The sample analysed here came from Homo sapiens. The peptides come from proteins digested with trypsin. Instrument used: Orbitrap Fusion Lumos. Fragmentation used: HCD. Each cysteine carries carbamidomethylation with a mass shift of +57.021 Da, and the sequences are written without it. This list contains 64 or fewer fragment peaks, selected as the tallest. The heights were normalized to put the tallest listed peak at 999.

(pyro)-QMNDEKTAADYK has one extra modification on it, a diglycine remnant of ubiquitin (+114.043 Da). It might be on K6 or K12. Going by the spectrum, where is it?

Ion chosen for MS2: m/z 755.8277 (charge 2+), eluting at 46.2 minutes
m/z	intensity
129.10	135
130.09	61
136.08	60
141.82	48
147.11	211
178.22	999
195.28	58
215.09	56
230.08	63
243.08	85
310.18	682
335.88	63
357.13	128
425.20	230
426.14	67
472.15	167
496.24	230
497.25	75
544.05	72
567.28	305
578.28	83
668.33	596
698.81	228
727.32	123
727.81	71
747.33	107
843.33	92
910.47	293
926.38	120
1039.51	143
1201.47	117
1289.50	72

With the modification at K6, the peptide reads (pyro)-QMNDEK(gg)TAADYK. The observation of y2 at 310.18, y5 at 567.28 and y6 at 668.33 is consistent with K6 and inconsistent with K12.

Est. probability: 0.99
Matched peaks: [(147.11, "y1 +K"), (310.18, "y2 +Y"), (425.20, "y3 +D"), (496.24, "y4 +A"), (567.28, "y5 +A"), (668.33, "y6 +T"), (910.47, "y7 +K(gg)"), (1039.51, "y8 +E"), (243.08, "b2 +(pyro)-QM"), (357.13, "b3 +N"), (472.15, "b4 +D"), (843.33, "b6 +EK(gg)"), (1201.47, "b10"), (129.10, "y1-H2O"), (130.09, "y1-NH3"), (215.09, "a2"), (747.33, "p-NH3^2+"), (230.08, "internal-ND"), (136.08, "imm. Y")]